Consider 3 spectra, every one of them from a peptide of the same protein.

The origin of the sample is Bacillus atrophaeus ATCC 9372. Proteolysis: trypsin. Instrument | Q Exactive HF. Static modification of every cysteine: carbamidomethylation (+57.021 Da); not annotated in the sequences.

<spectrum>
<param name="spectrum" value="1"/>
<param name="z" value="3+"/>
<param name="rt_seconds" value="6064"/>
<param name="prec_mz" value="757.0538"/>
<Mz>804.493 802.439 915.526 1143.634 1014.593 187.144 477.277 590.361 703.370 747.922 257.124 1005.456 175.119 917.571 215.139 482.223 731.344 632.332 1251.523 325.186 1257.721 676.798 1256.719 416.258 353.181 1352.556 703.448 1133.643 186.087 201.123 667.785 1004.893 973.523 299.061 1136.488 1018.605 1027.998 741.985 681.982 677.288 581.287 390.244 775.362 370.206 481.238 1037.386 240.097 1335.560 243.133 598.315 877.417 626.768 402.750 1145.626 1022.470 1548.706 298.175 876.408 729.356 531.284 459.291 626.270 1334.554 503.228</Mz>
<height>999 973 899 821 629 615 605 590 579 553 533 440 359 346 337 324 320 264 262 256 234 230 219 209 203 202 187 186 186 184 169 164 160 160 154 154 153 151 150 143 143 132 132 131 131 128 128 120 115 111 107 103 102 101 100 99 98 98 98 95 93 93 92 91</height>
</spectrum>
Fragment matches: 804.493: y7, 187.144: a2, 477.277: y4, 590.361: y5, 1005.456: b8, 175.119: y1, 917.571: y8, 215.139: b2, 1251.523: b10, 676.798: b11 2+, 1352.556: b11, 703.448: y6, 1133.643: y10, 201.123: int(LS), 667.785: b11-H2O 2+, 1136.488: b9, 1018.605: y9, 1027.998: y17 2+, 390.244: y3, 1335.560: b11-NH3, 243.133: int(LE), 877.417: b7 13C, 626.768: b10 2+ 13C, 402.750: y7 2+, 1548.706: b13-H2O, 876.408: b7, 729.356: b6, 459.291: y8 2+, 626.270: b10 2+, 1334.554: b11-H2O, 503.228: b8 2+
Interpretation: TLEDRNFEMDTLTLLSSKR (99%)
Probably mixed in: QGAIEVLVATDVAAR (2+), giving 186.087: b2, 257.124: b3, 370.206: b4, 416.258: y4, 531.284: y5, 598.315: b6, 632.332: y6, 703.370: y7, 802.439: y8, 915.526: y9, 1014.593: y10, 1143.634: y11, 1256.719: y12

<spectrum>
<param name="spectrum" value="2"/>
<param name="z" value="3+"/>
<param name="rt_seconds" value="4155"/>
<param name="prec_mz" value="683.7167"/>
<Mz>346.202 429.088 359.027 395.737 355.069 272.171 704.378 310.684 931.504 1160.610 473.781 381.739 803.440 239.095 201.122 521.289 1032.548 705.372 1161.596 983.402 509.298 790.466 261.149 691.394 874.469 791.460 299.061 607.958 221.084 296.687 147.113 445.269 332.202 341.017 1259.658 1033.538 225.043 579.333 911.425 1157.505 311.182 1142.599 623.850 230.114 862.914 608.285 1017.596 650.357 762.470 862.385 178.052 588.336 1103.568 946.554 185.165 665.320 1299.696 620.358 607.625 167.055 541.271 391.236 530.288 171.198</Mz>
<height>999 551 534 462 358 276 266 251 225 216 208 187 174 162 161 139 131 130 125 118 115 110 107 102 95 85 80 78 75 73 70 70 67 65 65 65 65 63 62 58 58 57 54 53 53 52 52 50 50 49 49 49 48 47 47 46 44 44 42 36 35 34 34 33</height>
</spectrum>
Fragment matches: 346.202: b7 2+, 395.737: b8 2+, 704.378: y6, 310.684: b6 2+, 931.504: y9, 1160.610: y12, 473.781: b10 2+, 803.440: y7, 521.289: b5, 1032.548: y10, 509.298: b11 2+, 790.466: b8, 261.149: b5 2+, 691.394: b7, 874.469: y8, 147.113: y1, 445.269: b9 2+, 1259.658: y13, 579.333: b13-H2O 2+, 1142.599: y12-H2O, 623.850: b14 2+, 230.114: int(GAT), 1017.596: b11, 762.470: a8, 588.336: b13 2+, 1103.568: y11, 946.554: b10, 620.358: b6, 391.236: y3
Interpretation: GRGLHVAVVGATGAVGQQMLK (99%)

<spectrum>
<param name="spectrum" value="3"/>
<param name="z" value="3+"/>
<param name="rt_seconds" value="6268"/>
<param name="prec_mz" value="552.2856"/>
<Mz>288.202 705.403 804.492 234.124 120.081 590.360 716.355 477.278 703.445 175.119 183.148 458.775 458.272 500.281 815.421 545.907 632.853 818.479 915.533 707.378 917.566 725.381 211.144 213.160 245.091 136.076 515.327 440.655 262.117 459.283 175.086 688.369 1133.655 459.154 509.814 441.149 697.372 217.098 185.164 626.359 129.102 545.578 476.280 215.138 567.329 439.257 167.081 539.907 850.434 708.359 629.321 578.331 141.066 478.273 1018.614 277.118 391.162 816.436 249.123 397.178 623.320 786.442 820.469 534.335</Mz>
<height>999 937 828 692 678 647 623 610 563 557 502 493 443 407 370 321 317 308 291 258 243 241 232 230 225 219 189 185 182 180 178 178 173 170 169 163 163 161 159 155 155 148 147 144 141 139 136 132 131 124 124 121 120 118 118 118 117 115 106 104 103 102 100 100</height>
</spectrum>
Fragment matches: 804.492: y7, 234.124: a2, 120.081: Imm-F, 590.360: y5, 477.278: y4, 703.445: y6, 175.119: y1, 632.853: y11 2+, 917.566: y8, 245.091: b2-NH3, 262.117: b2, 688.369: y12-H2O 2+, 1133.655: y10, 509.814: y9 2+, 697.372: y12 2+, 567.329: y10 2+, 1018.614: y9, 391.162: b3
Interpretation: NFEMDTLTLLSSKR (99%)
Probably mixed in: QGTPLVEIVSEPDIR (3+), giving 288.202: y2, 500.281: y4, 629.321: y5, 716.355: y6, 725.381: b7, 815.421: y7

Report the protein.
Aspartate-semialdehyde dehydrogenase (asd, A0ABM5LWQ0).

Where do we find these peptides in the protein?
GRGLHVAVVGATGAVGQQMLK (2-22), TLEDRNFEMDTLTLLSSKR (23-41), NFEMDTLTLLSSKR (28-41).

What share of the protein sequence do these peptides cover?
Coverage 12% (40/346 residues).